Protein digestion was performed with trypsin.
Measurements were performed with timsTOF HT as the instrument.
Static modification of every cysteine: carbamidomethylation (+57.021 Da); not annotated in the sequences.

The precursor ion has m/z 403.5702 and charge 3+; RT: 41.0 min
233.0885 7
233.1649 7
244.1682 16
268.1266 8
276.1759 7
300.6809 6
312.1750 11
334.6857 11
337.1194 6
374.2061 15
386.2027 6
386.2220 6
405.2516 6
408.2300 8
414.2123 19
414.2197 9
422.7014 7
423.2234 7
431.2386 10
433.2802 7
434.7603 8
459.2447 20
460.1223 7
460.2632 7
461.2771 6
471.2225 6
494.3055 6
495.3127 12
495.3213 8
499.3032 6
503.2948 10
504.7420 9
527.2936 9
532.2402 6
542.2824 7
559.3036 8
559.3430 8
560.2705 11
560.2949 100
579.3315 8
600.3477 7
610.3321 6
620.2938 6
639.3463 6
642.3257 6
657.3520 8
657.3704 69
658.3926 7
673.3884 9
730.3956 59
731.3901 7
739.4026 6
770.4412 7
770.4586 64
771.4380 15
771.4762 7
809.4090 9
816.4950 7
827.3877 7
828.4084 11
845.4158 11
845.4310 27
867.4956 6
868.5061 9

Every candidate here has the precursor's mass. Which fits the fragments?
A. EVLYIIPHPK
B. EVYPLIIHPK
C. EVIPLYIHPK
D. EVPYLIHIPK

(C)

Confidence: high
Labelled peaks: y2 (244.1682); y4 (494.3055); y5 (657.3704); y6 (770.4586); y7 (867.4956)